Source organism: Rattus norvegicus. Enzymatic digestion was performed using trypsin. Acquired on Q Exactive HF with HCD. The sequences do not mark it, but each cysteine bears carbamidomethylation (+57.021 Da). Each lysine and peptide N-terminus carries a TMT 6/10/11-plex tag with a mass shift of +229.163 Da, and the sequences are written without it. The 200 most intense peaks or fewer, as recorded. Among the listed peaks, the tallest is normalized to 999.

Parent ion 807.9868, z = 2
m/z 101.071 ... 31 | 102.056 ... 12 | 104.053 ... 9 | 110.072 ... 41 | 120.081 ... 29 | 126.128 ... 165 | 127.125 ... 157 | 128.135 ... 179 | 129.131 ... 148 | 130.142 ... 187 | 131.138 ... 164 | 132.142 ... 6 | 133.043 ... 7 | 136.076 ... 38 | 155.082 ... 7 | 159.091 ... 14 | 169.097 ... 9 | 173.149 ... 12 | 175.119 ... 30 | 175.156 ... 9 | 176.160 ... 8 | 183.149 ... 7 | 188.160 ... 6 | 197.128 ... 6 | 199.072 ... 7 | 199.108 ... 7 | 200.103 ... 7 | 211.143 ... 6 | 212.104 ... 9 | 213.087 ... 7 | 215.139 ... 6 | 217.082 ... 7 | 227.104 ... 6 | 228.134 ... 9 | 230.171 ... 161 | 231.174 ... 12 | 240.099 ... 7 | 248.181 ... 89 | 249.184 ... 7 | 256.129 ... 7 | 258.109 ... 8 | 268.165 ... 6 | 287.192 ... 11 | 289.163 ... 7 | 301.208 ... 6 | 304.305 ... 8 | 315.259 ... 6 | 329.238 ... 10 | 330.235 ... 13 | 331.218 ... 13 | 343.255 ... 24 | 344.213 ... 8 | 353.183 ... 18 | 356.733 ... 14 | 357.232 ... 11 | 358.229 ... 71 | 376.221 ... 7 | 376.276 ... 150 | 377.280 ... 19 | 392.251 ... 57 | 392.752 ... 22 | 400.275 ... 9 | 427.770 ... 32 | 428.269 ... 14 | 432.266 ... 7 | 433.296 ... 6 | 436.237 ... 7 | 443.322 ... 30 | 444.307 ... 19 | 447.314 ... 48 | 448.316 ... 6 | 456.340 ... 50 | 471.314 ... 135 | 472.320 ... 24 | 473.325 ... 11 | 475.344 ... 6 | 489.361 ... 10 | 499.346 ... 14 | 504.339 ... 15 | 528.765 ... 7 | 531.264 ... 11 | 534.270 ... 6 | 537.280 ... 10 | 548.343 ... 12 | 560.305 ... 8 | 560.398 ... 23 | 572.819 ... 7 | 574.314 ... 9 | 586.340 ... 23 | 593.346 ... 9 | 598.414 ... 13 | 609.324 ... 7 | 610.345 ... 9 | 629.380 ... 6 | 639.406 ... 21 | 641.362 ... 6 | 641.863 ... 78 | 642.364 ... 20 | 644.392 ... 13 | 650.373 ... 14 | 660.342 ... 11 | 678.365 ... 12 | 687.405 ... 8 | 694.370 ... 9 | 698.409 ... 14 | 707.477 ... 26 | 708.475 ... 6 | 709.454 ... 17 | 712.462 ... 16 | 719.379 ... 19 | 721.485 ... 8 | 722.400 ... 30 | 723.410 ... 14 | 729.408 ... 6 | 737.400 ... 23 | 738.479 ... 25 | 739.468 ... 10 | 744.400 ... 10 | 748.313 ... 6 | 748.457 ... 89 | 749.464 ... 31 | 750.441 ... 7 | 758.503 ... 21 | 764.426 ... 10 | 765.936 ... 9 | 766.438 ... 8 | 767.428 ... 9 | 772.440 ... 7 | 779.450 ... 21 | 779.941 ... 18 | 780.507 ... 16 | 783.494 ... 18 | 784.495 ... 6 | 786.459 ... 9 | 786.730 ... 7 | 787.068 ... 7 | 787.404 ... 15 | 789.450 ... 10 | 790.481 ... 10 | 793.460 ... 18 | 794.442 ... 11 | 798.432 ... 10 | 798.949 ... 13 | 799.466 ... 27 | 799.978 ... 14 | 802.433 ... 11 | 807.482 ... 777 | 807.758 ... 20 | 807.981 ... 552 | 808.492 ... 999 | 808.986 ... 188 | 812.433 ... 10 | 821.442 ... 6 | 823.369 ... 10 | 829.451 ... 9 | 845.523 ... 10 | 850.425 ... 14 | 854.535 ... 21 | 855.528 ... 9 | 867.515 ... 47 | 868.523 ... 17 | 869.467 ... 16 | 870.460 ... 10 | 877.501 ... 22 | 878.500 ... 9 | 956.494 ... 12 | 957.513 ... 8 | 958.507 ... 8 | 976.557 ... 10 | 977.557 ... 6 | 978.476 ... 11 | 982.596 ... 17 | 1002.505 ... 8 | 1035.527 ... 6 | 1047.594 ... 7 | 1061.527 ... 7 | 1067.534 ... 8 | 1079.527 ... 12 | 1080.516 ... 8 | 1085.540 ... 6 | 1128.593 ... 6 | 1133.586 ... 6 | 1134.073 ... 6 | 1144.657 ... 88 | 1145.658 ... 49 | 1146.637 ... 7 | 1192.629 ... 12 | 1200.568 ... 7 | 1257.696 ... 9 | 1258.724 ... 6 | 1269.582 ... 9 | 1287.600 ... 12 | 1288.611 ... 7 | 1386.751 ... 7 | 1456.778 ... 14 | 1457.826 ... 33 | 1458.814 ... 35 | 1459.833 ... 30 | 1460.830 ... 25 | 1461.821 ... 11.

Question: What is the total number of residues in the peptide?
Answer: It contains 11 residues.

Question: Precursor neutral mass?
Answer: M = (m/z − 1.00728) × 2 = 1613.959 Da.

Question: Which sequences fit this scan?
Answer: GALPAVEPFQK (confident)

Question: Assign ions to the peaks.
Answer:
101.07 immonium Q
102.06 immonium E
120.08 immonium F
126.13 reporter ion
127.13 reporter ion
128.14 reporter ion
129.13 reporter ion
130.14 reporter ion
131.14 reporter ion
132.14 reporter ion iso1
230.17 intact tag
231.17 intact tag iso1
268.17 internal-PAV
287.19 b1
330.24 a2
358.23 b2
376.28 y1
377.28 y1 iso1
443.32 a3
471.31 b3
472.32 b3 iso1
473.33 b3 iso2
504.34 y2
629.38 y9^2
639.41 b5
738.48 b6
748.46 y4
749.46 y4 iso1
799.47 prec-NH3^2
807.98 prec^2
867.52 b7
868.52 b7 iso1
877.50 y5
878.50 y5 iso1
1144.66 y8
1145.66 y8 iso1

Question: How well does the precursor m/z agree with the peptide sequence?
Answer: We calculate m/z 807.9846, so the error is +2.7 ppm.